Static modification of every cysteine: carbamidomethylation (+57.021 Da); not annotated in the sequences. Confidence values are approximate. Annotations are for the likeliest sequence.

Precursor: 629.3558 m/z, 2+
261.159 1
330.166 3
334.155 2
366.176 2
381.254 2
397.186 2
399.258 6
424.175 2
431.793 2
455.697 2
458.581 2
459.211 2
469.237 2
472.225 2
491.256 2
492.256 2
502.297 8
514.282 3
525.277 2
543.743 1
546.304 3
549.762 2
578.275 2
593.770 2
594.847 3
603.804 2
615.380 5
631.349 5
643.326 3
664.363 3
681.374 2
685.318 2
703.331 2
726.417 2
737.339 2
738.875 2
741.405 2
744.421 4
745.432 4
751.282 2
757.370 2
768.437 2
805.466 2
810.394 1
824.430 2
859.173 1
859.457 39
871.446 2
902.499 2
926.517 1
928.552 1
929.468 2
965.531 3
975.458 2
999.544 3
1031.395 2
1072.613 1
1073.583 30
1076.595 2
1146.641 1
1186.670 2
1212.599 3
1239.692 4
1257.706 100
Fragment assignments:
y4: 502.297
y5: 615.380
y6: 744.421
y7: 859.457
y8: 1073.583
y9: 1186.670
b3: 399.258
b4: 514.282
b5: 643.326
b7: 871.446
y6-H2O: 726.417
b3-H2O: 381.254
precursor: 1257.706
Proposed sequence: ALK(hib)DEIDVLR
Match confidence: probable
PTMs: hydroxyisobutyrylation on K3
Chemical formula: C55H96N14O19
Share of listed intensity explained: 66%
Bonds covered: 7 of 9
Source protein: Protein Hook homolog 1 (Hook1, Q8BIL5)
Measured neutral mass: 1256.697 Da
Order not fixed by the main ion series: V8-R10

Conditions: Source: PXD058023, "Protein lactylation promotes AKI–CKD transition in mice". The sample was sourced from Mus musculus. The sample: material: kidney. Digestion of the proteins employed trypsin. The instrument used was timsTOF Pro. The software merged each recognised isotope cluster into one peak at charge 1.